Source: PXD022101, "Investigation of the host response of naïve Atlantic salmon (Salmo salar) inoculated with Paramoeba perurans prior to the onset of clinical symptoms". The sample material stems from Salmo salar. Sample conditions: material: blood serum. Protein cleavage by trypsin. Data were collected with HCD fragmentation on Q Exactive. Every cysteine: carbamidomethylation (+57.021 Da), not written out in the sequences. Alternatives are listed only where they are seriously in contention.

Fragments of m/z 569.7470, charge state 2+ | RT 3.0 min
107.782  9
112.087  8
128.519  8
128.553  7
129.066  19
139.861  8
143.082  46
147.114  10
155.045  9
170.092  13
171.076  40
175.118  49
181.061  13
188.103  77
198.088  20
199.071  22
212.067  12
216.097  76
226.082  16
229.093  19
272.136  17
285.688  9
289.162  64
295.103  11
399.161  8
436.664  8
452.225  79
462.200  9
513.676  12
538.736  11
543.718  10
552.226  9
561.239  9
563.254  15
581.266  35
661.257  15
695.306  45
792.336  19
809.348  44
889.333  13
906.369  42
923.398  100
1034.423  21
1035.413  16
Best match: NTNNNEYNR (99%)
Modified residues: none | Formula: C44H67N17O19 | Explained intensity: 66% | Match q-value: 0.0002 | Protein's organism: Salmo salar | Order taken from the database: N1-T2
Identified fragments: 112.087 is Imm-R-NH3; 175.118 is y1; 188.103 is a2; 198.088 is b2-H2O; 199.071 is b2-NH3; 216.097 is b2; 229.093 is internal NN; 272.136 is y2-NH3; 289.162 is y2; 452.225 is y3; 462.200 is y7^2+; 561.239 is prec-NH3^2+; 563.254 is y4-H2O; 581.266 is y4; 695.306 is y5; 809.348 is y6; 906.369 is y7-NH3; 923.398 is y7